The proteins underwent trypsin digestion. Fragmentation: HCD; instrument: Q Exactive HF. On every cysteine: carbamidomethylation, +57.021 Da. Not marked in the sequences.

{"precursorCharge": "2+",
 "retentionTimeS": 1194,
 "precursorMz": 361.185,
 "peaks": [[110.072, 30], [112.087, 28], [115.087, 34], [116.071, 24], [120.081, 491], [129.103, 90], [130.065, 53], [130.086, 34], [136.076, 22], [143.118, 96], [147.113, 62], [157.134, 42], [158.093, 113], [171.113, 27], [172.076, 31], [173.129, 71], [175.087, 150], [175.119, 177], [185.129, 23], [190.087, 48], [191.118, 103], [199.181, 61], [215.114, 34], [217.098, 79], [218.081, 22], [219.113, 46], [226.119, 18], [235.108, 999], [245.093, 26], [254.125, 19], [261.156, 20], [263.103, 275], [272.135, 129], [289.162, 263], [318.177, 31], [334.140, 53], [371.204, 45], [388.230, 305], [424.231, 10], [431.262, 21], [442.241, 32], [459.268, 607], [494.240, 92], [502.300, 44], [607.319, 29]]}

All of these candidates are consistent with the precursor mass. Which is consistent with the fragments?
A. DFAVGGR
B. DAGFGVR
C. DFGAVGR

A: DFAVGGR. Ion types: b and y; matched: 6 for A, 1 for B and 3 for C.

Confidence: fairly high
What each peak is:
a2	235.108
y5	459.268
immonium F	120.081
y4	388.230
b2	263.103
y3	289.162
y1	175.119
y3-NH3	272.135
y1-NH3	158.093
internal FA-CO	191.118
internal AV-CO	143.118
b3	334.140
internal FA	219.113
y4-NH3	371.204
y2-NH3	215.114
y5-NH3	442.241
immonium R-NH3	112.087
internal AV	171.113
b2-H2O	245.093